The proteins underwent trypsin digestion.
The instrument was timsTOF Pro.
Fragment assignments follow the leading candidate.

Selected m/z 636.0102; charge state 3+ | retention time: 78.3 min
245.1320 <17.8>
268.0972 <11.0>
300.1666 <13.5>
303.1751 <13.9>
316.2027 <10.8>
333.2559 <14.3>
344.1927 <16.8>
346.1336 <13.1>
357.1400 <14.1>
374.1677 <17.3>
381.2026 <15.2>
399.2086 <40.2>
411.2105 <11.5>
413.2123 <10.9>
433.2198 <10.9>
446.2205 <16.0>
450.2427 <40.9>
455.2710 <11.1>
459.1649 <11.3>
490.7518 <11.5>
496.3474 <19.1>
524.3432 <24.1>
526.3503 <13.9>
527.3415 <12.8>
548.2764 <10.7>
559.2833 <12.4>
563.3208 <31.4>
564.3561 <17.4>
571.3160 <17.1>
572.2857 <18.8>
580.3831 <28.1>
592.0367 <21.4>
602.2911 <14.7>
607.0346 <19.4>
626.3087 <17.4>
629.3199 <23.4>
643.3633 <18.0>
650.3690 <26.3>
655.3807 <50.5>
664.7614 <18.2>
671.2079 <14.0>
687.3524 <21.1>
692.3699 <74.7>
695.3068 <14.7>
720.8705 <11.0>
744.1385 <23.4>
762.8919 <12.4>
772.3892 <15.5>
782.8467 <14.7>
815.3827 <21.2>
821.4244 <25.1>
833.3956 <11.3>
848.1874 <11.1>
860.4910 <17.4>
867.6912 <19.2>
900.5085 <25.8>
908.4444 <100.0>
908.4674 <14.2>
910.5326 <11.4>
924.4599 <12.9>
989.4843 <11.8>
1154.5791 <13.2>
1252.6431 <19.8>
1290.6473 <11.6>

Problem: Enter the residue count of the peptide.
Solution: The peptide is 16 residues long.

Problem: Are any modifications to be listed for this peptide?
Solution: Modifications to report: none.

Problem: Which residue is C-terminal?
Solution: Arginine [R].

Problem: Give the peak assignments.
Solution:
303.1751,y2
344.1927,int. PFV
411.2105,y6 2+
433.2198,y3-NH3
450.2427,y3
496.3474,a5
524.3432,b5
563.3208,y4
655.3807,b6
692.3699,y5
908.4444,y7
1154.5791,y9

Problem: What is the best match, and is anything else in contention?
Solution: LLSPIMPFVSEELFQR
How sure: very strong, 99%
Other contenders: n/a